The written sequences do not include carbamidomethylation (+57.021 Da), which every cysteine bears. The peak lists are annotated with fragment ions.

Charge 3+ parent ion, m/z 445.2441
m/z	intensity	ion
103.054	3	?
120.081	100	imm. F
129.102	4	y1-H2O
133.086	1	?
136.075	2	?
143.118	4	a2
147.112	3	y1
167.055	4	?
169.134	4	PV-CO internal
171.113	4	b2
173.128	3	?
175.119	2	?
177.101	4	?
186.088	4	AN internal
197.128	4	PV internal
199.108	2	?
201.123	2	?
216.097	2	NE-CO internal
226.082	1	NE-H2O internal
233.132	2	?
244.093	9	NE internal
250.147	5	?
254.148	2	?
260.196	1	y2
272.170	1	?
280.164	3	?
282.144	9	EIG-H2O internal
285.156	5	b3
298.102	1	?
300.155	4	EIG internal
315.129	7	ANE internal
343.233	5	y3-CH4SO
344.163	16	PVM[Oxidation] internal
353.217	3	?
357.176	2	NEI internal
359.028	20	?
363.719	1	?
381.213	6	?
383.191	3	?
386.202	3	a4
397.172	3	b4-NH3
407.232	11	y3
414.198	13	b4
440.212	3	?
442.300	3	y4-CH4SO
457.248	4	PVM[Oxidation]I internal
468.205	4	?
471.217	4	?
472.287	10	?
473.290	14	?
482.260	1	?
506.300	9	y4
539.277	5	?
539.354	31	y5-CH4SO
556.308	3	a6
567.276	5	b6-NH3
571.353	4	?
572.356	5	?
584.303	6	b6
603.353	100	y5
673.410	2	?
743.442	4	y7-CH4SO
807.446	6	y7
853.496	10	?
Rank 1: VANEIGFPVM[Oxidation]IK, almost certain
Formula: C61H100N14O17S
Mass error: -0.5 ppm
Intensity explained: 74%
Backbone bonds with an ion: 10 of 11
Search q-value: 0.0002
Order not fixed by the main ion series: V1-A2

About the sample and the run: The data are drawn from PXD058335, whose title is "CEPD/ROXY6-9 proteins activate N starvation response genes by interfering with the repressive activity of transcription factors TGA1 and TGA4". Biological source: Arabidopsis thaliana. The sample: strain: Col-0; material: root; treatment: biotin 150 µM, 1 h; extract: streptavidin pull-down of biotinylated proteins. The proteins had been digested by trypsin. MS/MS acquired on Q Exactive HF. Peaks come from MaxQuant's processed lists, in which most multiply charged fragments are given as 1+.